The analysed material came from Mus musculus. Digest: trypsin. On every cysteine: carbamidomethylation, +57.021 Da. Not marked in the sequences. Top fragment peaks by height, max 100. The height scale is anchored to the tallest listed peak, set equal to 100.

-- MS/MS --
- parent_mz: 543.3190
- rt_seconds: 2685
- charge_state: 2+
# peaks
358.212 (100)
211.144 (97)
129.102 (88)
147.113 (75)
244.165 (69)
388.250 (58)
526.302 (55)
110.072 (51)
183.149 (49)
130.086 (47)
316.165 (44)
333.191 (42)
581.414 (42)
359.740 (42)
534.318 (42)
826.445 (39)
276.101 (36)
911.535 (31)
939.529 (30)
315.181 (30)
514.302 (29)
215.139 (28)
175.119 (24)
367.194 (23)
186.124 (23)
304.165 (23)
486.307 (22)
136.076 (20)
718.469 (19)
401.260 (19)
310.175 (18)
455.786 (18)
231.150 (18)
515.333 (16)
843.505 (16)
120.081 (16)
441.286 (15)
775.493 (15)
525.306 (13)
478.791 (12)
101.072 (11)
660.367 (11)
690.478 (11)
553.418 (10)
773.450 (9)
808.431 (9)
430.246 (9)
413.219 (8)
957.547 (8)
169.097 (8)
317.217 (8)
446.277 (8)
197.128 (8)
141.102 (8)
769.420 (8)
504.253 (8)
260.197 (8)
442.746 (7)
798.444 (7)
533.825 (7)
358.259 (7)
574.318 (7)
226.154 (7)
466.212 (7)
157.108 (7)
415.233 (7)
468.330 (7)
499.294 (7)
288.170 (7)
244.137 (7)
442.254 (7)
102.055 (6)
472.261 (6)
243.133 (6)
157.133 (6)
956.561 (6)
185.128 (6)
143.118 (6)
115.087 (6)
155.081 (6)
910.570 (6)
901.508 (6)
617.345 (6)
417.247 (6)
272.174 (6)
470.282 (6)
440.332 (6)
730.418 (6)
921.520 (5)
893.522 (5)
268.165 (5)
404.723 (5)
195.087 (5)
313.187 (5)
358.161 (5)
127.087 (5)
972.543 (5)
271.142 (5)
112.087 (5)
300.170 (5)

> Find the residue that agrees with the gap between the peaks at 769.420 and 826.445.
They sit 57.025 apart, and that matches glycine (G) (residue mass 57.021).

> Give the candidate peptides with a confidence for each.
EIIREQGLK
Probability: 0.99

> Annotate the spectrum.
imm. Q (101.072), a1 (102.055), imm. R-NH3 (112.087), y1-H2O (129.102), y1-NH3 (130.086), y1 (147.113), a2 (215.139), b2 (243.133), y2 (260.197), y3 (317.217), b7-H2O++ (404.723), y8-NH3++ (470.282), y8++ (478.791), precursor-H2O++ (534.318), y5 (574.318), y6 (730.418), b6 (769.420), a7 (798.444), b7-H2O (808.431), b7 (826.445), y7 (843.505), a8 (911.535), b8-H2O (921.520), b8 (939.529)
Probably mixed in: RIVVLHGYK, 2+, precursor 542.83. Ions: y2 (310.175), y3 (367.194), b4 (468.330), y4 (504.253), b5 (581.414), y5 (617.345), b6 (718.469), b7 (775.493)